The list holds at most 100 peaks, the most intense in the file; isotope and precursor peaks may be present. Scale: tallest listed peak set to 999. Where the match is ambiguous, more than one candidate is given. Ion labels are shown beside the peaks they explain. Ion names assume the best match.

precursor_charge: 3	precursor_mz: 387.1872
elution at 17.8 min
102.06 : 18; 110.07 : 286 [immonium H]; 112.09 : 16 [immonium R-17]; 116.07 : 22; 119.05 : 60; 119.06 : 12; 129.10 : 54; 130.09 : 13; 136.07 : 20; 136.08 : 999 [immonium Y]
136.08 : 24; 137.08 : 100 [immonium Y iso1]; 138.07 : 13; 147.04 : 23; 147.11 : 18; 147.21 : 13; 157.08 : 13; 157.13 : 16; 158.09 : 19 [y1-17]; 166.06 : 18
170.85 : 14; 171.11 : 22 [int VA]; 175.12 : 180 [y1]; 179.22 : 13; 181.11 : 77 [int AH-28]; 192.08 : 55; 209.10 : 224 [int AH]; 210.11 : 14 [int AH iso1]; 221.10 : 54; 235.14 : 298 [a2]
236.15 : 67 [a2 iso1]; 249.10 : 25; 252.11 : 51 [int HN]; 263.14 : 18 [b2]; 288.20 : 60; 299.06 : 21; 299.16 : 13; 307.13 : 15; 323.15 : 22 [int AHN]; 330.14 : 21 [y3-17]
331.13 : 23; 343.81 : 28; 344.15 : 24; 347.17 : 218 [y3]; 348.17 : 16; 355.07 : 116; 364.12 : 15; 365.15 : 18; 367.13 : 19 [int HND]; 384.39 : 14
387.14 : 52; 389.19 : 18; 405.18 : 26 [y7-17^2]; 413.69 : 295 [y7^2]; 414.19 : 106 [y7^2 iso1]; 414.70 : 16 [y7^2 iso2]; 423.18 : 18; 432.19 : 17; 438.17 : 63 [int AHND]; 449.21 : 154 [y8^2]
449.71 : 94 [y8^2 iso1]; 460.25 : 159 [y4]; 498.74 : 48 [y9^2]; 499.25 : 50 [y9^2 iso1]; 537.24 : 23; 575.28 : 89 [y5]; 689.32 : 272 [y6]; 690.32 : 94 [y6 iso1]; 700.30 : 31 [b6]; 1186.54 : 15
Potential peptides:
#1 YVAHNDIGDR, probability 99%
Calculated monoisotopic mass: 1158.5418 Da; Error: -1.7 ppm; From protein: Inter-alpha-trypsin inhibitor heavy chain 5 (ITIH5, F7A9P0); Position in protein: 387-396; Protein's organism: Macaca mulatta; Precursor neutral mass: 1158.540 Da; Residues the ladder does not order: G8-D9

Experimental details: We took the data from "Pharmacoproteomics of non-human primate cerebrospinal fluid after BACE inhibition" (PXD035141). This sample is of Macaca mulatta origin. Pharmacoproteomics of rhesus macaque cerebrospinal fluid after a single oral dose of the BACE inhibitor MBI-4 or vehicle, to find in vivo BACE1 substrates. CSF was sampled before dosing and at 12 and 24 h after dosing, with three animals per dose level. Sample details: material: cerebrospinal fluid. Proteins were subjected to digestion with trypsin. Run on Q Exactive, fragmented with HCD.